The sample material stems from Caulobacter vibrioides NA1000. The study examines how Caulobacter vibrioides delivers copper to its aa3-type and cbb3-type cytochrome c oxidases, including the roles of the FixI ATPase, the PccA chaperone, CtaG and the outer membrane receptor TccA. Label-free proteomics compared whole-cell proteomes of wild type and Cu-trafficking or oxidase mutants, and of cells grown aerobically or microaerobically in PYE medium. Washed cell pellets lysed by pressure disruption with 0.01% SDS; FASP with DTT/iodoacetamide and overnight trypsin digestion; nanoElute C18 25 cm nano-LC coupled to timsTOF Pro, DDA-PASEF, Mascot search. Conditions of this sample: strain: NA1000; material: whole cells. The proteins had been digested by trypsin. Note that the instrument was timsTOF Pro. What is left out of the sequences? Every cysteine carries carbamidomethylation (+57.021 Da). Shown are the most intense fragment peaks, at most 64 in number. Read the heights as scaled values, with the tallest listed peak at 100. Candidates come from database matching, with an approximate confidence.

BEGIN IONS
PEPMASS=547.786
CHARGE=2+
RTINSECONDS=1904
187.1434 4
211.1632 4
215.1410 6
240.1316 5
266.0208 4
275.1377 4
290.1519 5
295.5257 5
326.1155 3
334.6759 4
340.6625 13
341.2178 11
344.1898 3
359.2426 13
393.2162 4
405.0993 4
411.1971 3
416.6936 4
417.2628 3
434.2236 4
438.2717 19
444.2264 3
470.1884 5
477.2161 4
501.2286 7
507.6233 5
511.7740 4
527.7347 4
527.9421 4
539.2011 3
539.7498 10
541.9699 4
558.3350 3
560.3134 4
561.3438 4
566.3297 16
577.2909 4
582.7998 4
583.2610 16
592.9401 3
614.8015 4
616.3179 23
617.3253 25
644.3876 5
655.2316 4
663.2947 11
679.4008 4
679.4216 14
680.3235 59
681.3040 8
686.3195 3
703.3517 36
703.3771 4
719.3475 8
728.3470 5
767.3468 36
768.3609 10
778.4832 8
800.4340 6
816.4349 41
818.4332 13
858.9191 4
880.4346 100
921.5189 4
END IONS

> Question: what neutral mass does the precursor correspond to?
1093.557 Da, the result of (m/z minus 1.00728) times 2.

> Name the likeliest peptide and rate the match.
TILSPM[Oxidation]FNR
Confidence: 0.95
Alternative assignments: nothing close

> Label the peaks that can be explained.
187.1434 a2
215.1410 b2
340.6625 y5^2+
583.2610 y4
616.3179 y5-CH4SO
663.2947 y5-NH3
680.3235 y5
703.3517 y6-CH4SO
767.3468 y6
816.4349 y7-CH4SO
880.4346 y7

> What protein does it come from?
PKHD-type hydroxylase CC_0027 (CC_0027, Q9AC39), residues 78 to 86.

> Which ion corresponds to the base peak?
Ion y7 is the peak at m/z 880.4346: the last 7 residues (LSPMFNR), charge 1+.

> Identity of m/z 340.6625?
m/z 340.6625: y5^2+, the last 5 residues (PMFNR), charge 2+.

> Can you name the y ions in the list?
y4, y5, y6 and y7.